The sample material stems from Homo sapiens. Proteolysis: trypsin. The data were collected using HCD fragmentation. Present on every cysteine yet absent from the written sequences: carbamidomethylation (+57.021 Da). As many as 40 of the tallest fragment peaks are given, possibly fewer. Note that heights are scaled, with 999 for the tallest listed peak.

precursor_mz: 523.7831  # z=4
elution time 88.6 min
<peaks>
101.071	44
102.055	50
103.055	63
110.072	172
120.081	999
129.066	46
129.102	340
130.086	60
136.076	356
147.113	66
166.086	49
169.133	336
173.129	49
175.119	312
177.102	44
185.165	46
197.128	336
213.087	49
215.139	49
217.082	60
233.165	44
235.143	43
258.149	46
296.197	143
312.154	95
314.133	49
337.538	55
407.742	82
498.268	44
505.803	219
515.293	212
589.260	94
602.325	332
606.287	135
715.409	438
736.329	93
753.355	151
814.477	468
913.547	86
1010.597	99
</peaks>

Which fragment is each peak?
175.119 → y1 +R
515.293 → y4 +PKD
258.149 → y4 2+
602.325 → y5 +S
715.409 → y6 +L
814.477 → y7 +V
407.742 → y7 2+
913.547 → y8 +V
1010.597 → y9 +P
505.803 → y9 2+
337.538 → y9 3+
606.287 → b5
753.355 → b6 +F
498.268 → y4-NH3
589.260 → b5-NH3
736.329 → b6-NH3
169.133 → int(PV-CO)
197.128 → int(PV)
213.087 → int(DP)
215.139 → int(IT)
217.082 → int(TD)
296.197 → int(PVV)
312.154 → int(DPV)
314.133 → int(TDP)
101.071 → Q immonium
102.055 → E immonium
120.081 → F immonium
136.076 → Y immonium

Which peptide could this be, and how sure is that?
KYEQGFITDPVVLSPKDR
Confidence: secure
Next best: nothing close